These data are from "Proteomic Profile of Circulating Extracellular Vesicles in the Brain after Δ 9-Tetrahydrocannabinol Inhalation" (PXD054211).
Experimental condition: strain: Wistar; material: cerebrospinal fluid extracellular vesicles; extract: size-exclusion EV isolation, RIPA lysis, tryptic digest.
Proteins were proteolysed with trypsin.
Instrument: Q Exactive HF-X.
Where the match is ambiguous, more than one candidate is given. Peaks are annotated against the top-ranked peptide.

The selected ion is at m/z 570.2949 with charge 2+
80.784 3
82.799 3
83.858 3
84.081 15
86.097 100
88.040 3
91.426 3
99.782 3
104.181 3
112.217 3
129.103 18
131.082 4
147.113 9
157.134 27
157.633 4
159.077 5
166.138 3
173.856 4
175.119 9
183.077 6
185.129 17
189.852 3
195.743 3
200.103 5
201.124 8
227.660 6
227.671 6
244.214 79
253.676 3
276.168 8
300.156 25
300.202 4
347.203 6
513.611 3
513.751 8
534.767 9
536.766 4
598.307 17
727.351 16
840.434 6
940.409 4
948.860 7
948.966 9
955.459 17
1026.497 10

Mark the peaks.
175.12,y1 +R
276.17,y2 +T
347.20,y3 +A
598.31,y5 +NH
727.35,y6 +E
840.43,y7 +L
955.46,y8 +D
1026.50,y9 +A
513.75,y9^2+
185.13,b2 +IA
300.16,b3 +D
157.13,a2
86.10,Imm-L/I
88.04,Imm-D

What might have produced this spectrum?
IADLENHATR, 99%

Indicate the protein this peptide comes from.
Spectrin alpha chain, erythrocytic 1 (Spta1, D4A678), residues 1448 to 1457.

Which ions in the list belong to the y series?
y1, y2, y3, y5, y6, y7, y8 and y9.

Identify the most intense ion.
m/z 86.097 is identified as Imm-L/I, representing the immonium ion of leucine or isoleucine.